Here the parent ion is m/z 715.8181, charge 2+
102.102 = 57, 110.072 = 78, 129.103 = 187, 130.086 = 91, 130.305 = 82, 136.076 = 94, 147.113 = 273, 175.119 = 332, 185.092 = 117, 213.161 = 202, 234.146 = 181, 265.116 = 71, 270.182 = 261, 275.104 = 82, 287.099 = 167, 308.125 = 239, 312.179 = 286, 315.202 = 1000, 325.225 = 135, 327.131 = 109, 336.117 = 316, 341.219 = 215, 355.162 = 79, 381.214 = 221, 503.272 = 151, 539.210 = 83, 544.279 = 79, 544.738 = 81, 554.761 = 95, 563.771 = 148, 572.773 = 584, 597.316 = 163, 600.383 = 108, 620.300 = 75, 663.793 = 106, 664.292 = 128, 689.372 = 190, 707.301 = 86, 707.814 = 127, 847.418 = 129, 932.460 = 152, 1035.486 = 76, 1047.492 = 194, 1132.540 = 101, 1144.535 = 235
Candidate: DGNPDNETYLHR
Confidence: firm, 99%
Molecular formula: C59H87N19O23
Calculated monoisotopic mass: 1429.6222 Da
Precursor mass error: -0.4 ppm
Backbone bonds with an ion: 6 of 11
Observed mass: 1429.622 Da
Order not fixed by the main ion series: D1-N3, N6-E7, T8-L10
Marked peaks: 175.119 y1, 312.179 y2, 689.372 y5, 932.460 y7, 1047.492 y8, 1144.535 y9, 572.773 y9++, 287.099 b3, 563.771 y9-H2O++, 707.301 p-NH3++, 327.131 internal NPD, 110.072 imm(H), 136.076 imm(Y)

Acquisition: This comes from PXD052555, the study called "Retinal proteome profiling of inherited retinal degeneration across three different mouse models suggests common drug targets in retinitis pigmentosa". Sample: Mus musculus. Conditions of this sample: material: retina; genotype: Pde6b rd10 homozygous; health: retinitis pigmentosa model; time: postnatal day 38; setting: dark rearing to postnatal day 28, then cyclic light rearing for 9 days; sex: male. The peptides come from proteins digested with trypsin. Run on Q Exactive, fragmented with HCD.